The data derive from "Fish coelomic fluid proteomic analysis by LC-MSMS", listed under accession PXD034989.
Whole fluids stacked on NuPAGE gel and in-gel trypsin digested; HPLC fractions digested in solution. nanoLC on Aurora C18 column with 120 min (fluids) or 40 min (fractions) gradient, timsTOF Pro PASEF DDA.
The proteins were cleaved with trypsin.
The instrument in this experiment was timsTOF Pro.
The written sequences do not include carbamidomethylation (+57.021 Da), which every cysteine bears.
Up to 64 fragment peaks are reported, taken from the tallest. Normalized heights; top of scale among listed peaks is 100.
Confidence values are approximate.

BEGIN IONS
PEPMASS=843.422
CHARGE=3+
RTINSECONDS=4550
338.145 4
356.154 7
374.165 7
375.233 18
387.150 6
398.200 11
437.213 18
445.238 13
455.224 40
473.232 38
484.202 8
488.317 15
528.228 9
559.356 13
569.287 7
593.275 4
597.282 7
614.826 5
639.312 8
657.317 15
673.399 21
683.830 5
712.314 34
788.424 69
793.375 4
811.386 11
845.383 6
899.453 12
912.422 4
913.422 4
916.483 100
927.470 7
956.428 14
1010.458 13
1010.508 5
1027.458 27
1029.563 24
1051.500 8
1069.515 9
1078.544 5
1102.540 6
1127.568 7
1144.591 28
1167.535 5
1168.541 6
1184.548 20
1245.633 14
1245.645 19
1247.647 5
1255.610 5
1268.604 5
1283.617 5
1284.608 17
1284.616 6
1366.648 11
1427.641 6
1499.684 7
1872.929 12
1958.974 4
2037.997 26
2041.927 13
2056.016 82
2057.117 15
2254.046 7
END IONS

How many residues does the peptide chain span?
Length: 25 residues.

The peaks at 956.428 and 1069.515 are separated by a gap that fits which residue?
The step is 113.087; leucine or isoleucine (L/I) has residue mass 113.084 and matches it.

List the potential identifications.
* TAGGSVPSPSDIDVTDIQDNALTVR - confident, 99%

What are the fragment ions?
375.23  y3
488.32  y4
559.36  y5
673.40  y6
788.42  y7
916.48  y8
1029.56  y9
1144.59  y10
1245.65  y11
1958.97  y18
2056.02  y19
374.17  b5
473.23  b6
657.32  b8
956.43  b11
1069.52  b12
1184.55  b13
1283.62  b14
1499.68  b16
899.45  y8-17
1127.57  y10-17
927.47  y17-18^2
2038.00  y19-18
356.15  b5-18
455.22  b6-18
639.31  b8-18
1051.50  b12-18
1366.65  b15-18
445.24  a6
1255.61  a14
387.15  SPSD internal
484.20  PSPSD internal
528.23  PSDID internal
597.28  PSPSDI internal
1284.62  b14 13C

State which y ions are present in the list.
y3, y4, y5, y6, y7, y8, y9, y10, y11, y18 and y19.

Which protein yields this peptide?
Fibronectin (A0A8C2EHL3, Cyprinus carpio), residues 1634 to 1658 (shared; other genes: 8).

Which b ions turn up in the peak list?
b5, b6, b8, b11, b12, b13, b14 and b16.